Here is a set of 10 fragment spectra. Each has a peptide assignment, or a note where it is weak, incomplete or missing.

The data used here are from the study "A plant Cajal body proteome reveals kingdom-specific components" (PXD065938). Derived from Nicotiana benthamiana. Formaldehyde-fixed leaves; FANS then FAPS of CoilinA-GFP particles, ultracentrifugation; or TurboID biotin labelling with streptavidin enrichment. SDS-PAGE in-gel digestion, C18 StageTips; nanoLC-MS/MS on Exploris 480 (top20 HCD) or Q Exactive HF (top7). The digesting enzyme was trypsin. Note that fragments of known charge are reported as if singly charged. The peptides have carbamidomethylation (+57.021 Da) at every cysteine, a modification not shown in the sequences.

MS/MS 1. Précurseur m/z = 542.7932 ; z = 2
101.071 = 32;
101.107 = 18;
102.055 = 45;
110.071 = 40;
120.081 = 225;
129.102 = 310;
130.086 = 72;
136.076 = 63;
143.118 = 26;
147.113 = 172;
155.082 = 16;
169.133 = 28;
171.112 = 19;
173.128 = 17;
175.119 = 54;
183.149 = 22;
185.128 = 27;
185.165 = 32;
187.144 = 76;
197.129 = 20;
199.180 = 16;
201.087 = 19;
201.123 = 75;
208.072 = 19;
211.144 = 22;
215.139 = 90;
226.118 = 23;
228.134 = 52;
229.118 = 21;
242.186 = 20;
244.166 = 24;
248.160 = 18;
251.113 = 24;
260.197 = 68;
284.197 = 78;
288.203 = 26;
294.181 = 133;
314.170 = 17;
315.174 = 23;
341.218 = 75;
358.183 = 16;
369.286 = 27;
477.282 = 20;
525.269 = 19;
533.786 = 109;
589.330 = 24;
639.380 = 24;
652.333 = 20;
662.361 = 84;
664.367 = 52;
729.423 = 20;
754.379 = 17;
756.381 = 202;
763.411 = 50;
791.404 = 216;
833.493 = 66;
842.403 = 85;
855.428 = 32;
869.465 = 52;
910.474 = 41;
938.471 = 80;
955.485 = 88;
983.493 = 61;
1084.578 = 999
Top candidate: KLGDFFQTK via the M+1 peak
Confidence in the match: 0.40
Runners-up: none
Ion assignments: 101.071 (immonium Q) | 101.107 (a1) | 120.081 (immonium F) | 129.102 (y1-H2O) | 130.086 (y1-NH3) | 147.113 (y1) | 242.186 (b2) | 248.160 (y2) | 533.786 (precursor-NH3++) | 842.403 (y7) | 955.485 (y8)

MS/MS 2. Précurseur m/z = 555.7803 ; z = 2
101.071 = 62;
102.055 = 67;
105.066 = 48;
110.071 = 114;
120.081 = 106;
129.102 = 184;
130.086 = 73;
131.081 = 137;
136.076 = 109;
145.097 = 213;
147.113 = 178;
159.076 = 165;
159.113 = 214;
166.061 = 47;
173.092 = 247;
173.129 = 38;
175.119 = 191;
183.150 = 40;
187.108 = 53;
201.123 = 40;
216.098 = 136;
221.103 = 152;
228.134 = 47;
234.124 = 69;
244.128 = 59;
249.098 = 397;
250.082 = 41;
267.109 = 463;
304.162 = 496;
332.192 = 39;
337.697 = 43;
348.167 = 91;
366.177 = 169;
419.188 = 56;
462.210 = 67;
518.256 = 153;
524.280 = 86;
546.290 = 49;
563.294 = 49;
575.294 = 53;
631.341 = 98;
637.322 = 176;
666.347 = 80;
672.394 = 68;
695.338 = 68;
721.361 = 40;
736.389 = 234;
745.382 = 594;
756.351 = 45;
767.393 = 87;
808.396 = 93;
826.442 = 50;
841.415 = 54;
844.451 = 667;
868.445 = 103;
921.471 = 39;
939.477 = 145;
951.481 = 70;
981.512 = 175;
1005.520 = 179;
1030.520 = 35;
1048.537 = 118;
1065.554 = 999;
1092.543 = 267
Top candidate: SASQVTEM(ox)LK via the M+1 peak
Confidence in the match: 0.65
Runners-up: none
Ion assignments: 101.071 (immonium Q) | 102.055 (immonium E) | 129.102 (y1-H2O) | 130.086 (y1-NH3) | 131.081 (a2) | 147.113 (y1) | 159.076 (b2) | 637.322 (y5) | 672.394 (y6-CH4SO) | 736.389 (y6) | 951.481 (y8)

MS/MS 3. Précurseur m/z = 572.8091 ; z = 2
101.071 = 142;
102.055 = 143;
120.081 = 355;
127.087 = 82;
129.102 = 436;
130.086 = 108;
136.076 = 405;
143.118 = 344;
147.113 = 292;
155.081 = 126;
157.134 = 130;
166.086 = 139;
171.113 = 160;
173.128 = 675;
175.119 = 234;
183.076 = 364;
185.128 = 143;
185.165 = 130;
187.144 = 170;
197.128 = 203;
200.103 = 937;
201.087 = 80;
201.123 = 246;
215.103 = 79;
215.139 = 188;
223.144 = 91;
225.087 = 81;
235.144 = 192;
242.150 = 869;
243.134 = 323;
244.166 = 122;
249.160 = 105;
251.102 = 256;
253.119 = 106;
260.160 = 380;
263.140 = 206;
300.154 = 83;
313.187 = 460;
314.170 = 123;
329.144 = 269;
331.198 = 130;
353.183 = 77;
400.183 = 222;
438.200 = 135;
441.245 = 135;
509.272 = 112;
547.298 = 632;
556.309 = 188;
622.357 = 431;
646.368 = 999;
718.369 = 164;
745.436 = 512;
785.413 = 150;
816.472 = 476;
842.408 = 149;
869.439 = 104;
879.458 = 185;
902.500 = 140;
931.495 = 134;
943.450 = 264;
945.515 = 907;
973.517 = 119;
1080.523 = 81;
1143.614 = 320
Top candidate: AQEAVVGARPF
Confidence in the match: 0.99
Runners-up: none
Mods: none | Cleavages seen: 7 of 10
Ion assignments: 101.071 (immonium Q) | 102.055 (immonium E) | 120.081 (immonium F) | 166.086 (y1) | 183.076 (b2-NH3) | 200.103 (b2) | 263.140 (y2) | 300.154 (int(EAV)) | 329.144 (b3) | 400.183 (b4) | 547.298 (y5) | 646.368 (y6) | 745.436 (y7) | 816.472 (y8) | 945.515 (y9)

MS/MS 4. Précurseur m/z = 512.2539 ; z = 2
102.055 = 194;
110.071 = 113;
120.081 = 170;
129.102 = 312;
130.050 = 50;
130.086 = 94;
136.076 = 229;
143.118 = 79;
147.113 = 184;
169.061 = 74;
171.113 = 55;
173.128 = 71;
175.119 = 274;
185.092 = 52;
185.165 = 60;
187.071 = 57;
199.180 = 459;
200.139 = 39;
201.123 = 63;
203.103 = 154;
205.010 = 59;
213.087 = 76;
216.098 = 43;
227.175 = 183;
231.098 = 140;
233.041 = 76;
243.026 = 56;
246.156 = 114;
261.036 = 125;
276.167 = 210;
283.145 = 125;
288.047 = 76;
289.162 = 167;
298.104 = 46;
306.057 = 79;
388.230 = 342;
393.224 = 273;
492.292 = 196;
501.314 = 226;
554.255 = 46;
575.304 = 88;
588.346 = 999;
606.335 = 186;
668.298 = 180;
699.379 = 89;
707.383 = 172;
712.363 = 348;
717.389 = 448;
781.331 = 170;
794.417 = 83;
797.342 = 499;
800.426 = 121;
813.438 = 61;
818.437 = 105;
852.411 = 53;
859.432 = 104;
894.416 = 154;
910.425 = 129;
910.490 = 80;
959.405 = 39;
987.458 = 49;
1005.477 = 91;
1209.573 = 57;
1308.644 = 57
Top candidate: EGETNVFAR via the M+1 peak
Confidence in the match: 0.90
Runners-up: none
Mods: none | Cleavages seen: 7 of 8
Ion assignments: 102.055 (a1) | 120.081 (immonium F) | 169.061 (b2-H2O) | 175.119 (y1) | 187.071 (b2) | 246.156 (y2) | 298.104 (b3-H2O) | 393.224 (y3) | 492.292 (y4) | 606.335 (y5) | 707.383 (y6)

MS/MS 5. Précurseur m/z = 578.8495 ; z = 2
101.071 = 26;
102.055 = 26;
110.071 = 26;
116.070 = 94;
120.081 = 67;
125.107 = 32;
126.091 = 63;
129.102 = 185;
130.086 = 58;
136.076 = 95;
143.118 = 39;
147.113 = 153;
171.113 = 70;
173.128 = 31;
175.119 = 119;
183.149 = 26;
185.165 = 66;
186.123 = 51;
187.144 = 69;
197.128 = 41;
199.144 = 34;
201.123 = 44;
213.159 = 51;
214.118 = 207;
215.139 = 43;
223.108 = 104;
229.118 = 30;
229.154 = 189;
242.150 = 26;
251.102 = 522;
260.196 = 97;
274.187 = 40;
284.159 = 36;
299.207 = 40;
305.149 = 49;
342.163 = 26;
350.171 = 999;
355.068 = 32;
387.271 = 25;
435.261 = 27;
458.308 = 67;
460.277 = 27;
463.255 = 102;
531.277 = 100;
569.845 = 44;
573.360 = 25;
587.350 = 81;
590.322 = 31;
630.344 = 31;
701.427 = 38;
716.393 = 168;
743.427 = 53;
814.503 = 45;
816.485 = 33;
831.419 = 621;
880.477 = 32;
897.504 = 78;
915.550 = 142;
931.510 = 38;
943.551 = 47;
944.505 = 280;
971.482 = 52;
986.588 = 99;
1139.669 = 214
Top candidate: (ac)-KATLQLAEIK
Confidence in the match: 0.90
Runners-up: none
Mods: acetylation on the N-terminus | Cleavages seen: 7 of 9
Ion assignments: 101.071 (immonium Q) | 102.055 (immonium E) | 129.102 (y1-H2O) | 130.086 (y1-NH3) | 143.118 (a1) | 147.113 (y1) | 171.113 (b1) | 242.150 (b2) | 260.196 (y2) | 284.159 (b5-NH3++) | 460.277 (y4) | 569.845 (precursor-H2O++) | 573.360 (y5) | 814.503 (y7) | 880.477 (b8-NH3) | 897.504 (b8) | 915.550 (y8) | 986.588 (y9)

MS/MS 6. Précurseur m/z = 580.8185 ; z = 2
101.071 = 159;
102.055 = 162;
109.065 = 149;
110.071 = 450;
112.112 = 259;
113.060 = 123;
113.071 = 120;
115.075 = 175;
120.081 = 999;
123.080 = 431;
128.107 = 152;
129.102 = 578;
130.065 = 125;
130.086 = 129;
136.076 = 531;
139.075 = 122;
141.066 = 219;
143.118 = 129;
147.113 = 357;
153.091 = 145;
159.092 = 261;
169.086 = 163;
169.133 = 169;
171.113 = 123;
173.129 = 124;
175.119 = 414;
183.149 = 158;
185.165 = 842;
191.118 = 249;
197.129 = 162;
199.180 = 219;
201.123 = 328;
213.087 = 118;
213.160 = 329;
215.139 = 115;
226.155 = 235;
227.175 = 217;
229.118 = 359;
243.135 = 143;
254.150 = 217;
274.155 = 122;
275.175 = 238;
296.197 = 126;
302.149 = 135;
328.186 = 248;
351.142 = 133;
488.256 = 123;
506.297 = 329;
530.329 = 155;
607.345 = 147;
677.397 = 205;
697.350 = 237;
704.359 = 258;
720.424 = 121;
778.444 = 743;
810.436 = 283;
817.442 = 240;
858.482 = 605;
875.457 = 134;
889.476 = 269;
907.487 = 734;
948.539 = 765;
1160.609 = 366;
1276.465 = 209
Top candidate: (+26)-GGIETFLIER
Confidence in the match: 0.80
Runners-up: none
Ion assignments: 102.055 (immonium E) | 113.071 (a2) | 120.081 (immonium F) | 141.066 (b2) | 175.119 (y1) | 226.155 (a3) | 254.150 (b3) | 530.329 (y4) | 677.397 (y5) | 778.444 (y6) | 889.476 (y7-H2O) | 907.487 (y7)

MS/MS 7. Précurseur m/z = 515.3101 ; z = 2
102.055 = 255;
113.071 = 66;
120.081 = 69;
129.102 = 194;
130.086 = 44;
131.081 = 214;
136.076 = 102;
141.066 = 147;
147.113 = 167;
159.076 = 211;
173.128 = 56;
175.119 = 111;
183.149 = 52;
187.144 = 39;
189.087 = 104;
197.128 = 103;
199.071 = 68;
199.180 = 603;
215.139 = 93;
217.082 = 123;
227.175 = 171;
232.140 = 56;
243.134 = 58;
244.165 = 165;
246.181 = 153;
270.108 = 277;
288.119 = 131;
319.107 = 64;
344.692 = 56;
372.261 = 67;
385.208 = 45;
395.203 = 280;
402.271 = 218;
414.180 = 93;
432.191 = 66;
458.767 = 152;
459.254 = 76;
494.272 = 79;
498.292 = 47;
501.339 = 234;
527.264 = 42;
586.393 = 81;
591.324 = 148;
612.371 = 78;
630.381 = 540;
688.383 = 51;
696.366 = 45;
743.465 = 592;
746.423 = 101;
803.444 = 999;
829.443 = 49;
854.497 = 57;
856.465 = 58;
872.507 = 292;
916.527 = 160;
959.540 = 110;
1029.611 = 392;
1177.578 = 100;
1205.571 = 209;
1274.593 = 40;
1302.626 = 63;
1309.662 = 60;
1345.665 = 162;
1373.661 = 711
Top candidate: LLGCTIKPK
Confidence in the match: 0.99
Runners-up: none
Mods: only the fixed ones | Cleavages seen: 7 of 8
Ion assignments: 129.102 (y1-H2O) | 130.086 (y1-NH3) | 147.113 (y1) | 199.180 (a2) | 227.175 (b2) | 244.165 (y2) | 319.107 (int(GCT)) | 372.261 (y3) | 432.191 (int(LGCT)) | 458.767 (y8++) | 527.264 (b5-H2O) | 586.393 (y5) | 746.423 (y6) | 803.444 (y7) | 916.527 (y8) | 1029.611 (precursor)

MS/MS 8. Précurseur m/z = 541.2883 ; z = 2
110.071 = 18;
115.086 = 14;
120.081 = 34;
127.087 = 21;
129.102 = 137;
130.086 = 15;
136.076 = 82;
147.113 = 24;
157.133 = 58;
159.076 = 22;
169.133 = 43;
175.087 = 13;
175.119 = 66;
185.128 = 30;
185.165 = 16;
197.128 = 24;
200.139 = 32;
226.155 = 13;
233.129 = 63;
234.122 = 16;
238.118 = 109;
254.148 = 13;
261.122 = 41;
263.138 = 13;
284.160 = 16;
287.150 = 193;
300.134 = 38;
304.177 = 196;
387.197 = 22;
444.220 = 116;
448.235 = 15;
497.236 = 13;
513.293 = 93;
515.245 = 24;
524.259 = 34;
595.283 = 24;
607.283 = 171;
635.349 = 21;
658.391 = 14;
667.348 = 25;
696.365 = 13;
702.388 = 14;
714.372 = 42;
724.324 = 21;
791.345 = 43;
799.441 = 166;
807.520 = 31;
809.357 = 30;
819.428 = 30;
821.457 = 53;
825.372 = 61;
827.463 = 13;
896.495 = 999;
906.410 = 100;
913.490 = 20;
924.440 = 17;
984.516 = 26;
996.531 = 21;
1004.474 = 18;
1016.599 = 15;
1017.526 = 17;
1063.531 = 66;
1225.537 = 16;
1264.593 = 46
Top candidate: PYYVVQQGK
Confidence in the match: 0.70
Runners-up: none
Ion assignments: 129.102 (y1-H2O) | 130.086 (y1-NH3) | 136.076 (immonium Y) | 147.113 (y1) | 233.129 (a2) | 261.122 (b2) | 658.391 (y6) | 821.457 (y7) | 984.516 (y8)

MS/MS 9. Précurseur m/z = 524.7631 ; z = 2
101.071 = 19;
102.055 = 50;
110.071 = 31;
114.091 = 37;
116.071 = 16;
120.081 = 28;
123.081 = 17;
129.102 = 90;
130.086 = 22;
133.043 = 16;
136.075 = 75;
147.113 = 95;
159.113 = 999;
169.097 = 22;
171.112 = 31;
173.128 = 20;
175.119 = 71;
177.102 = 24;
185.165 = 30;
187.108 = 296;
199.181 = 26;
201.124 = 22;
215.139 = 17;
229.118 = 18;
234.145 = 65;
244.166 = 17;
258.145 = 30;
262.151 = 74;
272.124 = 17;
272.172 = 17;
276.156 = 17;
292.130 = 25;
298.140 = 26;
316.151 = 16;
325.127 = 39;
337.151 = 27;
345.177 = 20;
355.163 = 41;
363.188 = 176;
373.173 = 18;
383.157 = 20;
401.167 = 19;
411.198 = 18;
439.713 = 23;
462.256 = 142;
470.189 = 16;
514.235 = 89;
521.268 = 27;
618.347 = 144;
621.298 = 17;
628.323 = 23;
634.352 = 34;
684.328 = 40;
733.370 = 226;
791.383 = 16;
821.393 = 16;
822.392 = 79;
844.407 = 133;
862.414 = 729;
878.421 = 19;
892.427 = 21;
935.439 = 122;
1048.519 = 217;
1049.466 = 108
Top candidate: APGSKQDESK via the M+2 peak
Confidence in the match: 0.75
Runners-up: none
Ion assignments: 101.071 (immonium Q) | 102.055 (immonium E) | 129.102 (y1-H2O) | 130.086 (y1-NH3) | 147.113 (y1) | 169.097 (b2) | 234.145 (y2) | 345.177 (y3-H2O) | 363.188 (y3) | 439.713 (y8++) | 684.328 (b7) | 821.393 (y7) | 822.392 (y7 isotope) | 878.421 (y8)

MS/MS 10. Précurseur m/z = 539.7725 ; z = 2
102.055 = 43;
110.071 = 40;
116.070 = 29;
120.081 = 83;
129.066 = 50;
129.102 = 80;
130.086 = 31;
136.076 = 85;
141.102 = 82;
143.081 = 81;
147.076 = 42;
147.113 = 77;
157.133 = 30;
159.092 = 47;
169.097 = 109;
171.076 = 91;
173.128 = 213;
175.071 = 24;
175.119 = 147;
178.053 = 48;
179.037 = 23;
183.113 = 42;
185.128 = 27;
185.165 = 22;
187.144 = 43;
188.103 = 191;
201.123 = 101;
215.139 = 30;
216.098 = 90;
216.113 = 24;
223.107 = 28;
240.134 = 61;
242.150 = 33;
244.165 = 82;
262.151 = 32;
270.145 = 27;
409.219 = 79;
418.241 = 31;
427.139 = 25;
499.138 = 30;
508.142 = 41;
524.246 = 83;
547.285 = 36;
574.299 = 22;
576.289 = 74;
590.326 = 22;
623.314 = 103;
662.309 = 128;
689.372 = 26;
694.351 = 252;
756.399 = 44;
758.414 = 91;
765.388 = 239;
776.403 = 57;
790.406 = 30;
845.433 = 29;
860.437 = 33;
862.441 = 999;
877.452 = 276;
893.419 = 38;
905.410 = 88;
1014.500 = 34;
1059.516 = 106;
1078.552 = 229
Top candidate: NTPAAVDAYR via the M+1 peak
Confidence in the match: 0.99
Runners-up: none
Mods: none | Cleavages seen: 7 of 9
Ion assignments: 136.076 (immonium Y) | 141.102 (int(PA-CO)) | 143.081 (int(AA)) | 169.097 (int(PA)) | 175.119 (y1) | 188.103 (a2) | 216.098 (b2) | 240.134 (int(PAA)) | 242.150 (int(AAV)) | 270.145 (int(TPA)) | 409.219 (y3) | 524.246 (y4) | 623.314 (y5) | 694.351 (y6) | 765.388 (y7) | 862.441 (y8)